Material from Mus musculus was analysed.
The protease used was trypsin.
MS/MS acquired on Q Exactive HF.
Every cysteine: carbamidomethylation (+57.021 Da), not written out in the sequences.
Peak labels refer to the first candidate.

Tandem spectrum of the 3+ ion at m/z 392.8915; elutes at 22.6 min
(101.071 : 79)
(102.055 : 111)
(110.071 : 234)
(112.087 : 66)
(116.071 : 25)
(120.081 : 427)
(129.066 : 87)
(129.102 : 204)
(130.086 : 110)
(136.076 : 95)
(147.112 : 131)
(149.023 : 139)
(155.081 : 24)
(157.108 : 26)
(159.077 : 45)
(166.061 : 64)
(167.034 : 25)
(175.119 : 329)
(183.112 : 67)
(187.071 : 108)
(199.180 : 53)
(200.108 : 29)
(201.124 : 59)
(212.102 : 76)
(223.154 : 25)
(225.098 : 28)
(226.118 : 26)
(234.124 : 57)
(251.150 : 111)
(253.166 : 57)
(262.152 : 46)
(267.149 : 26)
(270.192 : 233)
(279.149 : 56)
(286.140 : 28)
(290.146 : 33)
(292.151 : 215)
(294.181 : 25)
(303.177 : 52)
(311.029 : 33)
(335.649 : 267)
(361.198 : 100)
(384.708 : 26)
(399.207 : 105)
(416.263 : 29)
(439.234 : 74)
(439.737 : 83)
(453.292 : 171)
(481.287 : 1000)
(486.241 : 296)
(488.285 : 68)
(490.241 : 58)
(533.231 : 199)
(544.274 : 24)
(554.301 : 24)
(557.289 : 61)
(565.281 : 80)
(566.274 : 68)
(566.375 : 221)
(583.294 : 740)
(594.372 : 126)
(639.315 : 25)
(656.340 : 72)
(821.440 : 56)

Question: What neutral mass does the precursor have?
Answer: First m/z − 1.00728, then × 3: 1175.653 Da.

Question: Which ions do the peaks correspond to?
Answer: y1 +R (175.12) | y2 +S (262.15) | y3 +H (399.21) | y3^2 (200.11) | y4 +S (486.24) | y5 +P (583.29) | y5^2 (292.15) | b2 +RL (270.19) | b4 +PN (481.29) | b5 +L (594.37) | y1-H2O (157.11) | y5-H2O (565.28) | b2-NH3 (253.17) | a4 (453.29) | a5 (566.38) | int(PN) (212.10) | int(SH) (225.10) | imm(H) (110.07) | imm(R-NH3) (112.09)

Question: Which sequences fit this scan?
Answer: RLPNLPSHSR (confident, 99%)

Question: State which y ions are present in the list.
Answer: y1, y2, y3, y4 and y5.

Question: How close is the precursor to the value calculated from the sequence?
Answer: The theoretical m/z is 392.8914, which gives an error of +0.3 ppm.